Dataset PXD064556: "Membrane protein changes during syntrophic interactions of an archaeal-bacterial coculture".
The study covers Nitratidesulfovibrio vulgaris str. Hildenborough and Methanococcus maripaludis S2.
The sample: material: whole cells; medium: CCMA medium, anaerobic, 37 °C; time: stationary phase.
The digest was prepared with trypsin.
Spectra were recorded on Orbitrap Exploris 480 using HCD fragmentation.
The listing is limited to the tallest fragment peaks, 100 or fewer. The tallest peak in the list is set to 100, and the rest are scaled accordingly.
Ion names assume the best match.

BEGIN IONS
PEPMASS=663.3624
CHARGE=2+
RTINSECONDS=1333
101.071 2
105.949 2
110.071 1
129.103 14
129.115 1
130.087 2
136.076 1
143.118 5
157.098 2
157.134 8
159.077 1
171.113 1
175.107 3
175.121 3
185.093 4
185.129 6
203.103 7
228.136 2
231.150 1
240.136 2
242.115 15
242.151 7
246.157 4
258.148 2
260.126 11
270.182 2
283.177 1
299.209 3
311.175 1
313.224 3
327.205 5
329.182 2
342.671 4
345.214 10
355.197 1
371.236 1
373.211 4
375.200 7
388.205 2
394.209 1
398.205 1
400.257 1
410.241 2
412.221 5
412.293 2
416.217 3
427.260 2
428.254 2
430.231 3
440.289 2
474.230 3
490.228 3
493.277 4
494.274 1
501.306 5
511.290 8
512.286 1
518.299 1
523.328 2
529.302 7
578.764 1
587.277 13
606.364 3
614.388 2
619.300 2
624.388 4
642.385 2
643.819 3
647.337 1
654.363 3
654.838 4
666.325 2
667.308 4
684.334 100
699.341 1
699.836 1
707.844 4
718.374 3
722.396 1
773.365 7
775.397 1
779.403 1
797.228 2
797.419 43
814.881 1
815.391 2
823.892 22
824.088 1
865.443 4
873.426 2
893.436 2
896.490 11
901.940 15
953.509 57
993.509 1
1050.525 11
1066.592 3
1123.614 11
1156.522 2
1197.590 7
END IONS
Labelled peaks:
m/z 175.121: y_1+ +R
m/z 246.157: y_2+ +A
m/z 375.200: y_3+ +E
m/z 490.228: y_4+ +D
m/z 587.277: y_5+ +P
m/z 684.334: y_6+ +P
m/z 342.671: y_6++
m/z 797.419: y_7+ +L
m/z 896.490: y_8+ +V
m/z 953.509: y_9+ +G
m/z 1066.592: y_10+ +I
m/z 1123.614: y_11+ +G
m/z 203.103: b_2+ +TT
m/z 260.126: b_3+ +G
m/z 373.211: b_4+ +I
m/z 430.231: b_5+ +G
m/z 529.302: b_6+ +V
m/z 642.385: b_7+ +L
m/z 666.325: y_6-H2O+
m/z 667.308: y_6-NH3+
m/z 779.403: y_7-H2O+
m/z 185.093: b_2-H2O+
m/z 242.115: b_3-H2O+
m/z 355.197: b_4-H2O+
m/z 412.221: b_5-H2O+
m/z 511.290: b_6-H2O+
m/z 175.107: a_2+
m/z 345.214: a_4+
m/z 501.306: a_6+
m/z 614.388: a_7+
m/z 129.103: GV-CO internal
m/z 143.118: GI-CO internal
m/z 157.098: GV internal
m/z 159.077: TG internal
m/z 171.113: GI internal
m/z 228.136: GIG internal
m/z 270.182: IGV internal
m/z 327.205: GIGV internal
m/z 329.182: TGIG internal
m/z 129.115: imm R
Sequences that fit:
#1 TTGIGVLPPDEAR 0.99
Modified residues: none | Chemical formula: C57H96N16O20 | Monoisotopic mass: 1324.6987 Da | Mass error: +8.7 ppm | Share of listed intensity explained: 68% | Species: Nitratidesulfovibrio vulgaris | Precursor neutral mass: 1324.710 Da | Stretches of unproven order: none